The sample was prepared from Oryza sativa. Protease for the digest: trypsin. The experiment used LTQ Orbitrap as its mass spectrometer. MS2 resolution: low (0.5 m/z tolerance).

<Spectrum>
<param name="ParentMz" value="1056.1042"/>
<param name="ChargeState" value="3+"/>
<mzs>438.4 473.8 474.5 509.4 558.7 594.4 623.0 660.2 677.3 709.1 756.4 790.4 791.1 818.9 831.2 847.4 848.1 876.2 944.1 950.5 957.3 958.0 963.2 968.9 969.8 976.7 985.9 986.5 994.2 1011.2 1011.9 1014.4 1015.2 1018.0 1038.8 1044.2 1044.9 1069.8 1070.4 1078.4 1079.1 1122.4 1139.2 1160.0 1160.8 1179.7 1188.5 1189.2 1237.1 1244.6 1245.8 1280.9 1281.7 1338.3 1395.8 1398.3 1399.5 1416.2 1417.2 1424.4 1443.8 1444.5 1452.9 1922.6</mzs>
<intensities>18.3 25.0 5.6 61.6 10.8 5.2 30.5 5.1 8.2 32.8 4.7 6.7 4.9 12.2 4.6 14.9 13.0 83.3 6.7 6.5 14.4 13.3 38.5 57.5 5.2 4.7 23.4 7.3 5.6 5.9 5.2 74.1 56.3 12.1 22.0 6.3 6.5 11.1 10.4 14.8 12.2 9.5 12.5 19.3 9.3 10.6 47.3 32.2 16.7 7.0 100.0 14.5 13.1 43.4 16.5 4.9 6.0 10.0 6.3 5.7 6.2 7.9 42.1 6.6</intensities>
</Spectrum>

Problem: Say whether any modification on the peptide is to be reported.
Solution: The answer is no.

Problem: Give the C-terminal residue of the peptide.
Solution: Residue: arginine (R).

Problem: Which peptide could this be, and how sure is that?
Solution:
#1 DFGGDNANGYQGGYGGGYGDGAVAAGGEGDRER [near certain, 99%]

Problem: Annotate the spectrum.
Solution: y26^2+ (1245.8); y19^2+ or b18^2+ (876.2); y22^2+ (1014.4); y10^2+ (509.4); y31^3+ (968.9); y25^2+ (1188.5); y28^2+ (1338.3); y31^2+ (1452.9); y15^2+ or b14^2+ (709.1); y13^2+ (623.0); y9^2+ (473.8); y21^2+ (985.9); y24^2+ (1160.0); y8^2+ (438.4); y29^2+ (1395.8); y18^2+ (847.4); y23^2+ (1078.4); y27^2+ (1280.9); y20^2+ (957.3); b11 (1139.2); y17^2+ (818.9); y32^3+ (1018.0); y23-H2O^2+ (1069.8); y11^2+ (558.7); b11-NH3 (1122.4); b7 (677.3); y13 (1244.6); y16^2+ (790.4); b20 (1922.6); y31-H2O^2+ (1443.8); b10 (1011.2); y30^2+ (1424.4); b10-NH3 (994.2); y12^2+ (594.4); b7-NH3 (660.2); b8 (791.1); b9-NH3 (831.2)

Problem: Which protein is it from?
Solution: Os01g0721900 protein (P0690B02.26-1, A0A0P0V7J8), residues 102 to 134; it is shared, with other genes numbering 1.

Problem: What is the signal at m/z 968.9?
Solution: The ion y31^3+ gives the peak at m/z 968.9; it corresponds to the last 31 residues (GGDNANGYQGGYGGGYGDGAVAAGGEGDRER), charge 3+.

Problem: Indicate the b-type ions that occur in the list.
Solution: b7, b8, b10, b11 and b20.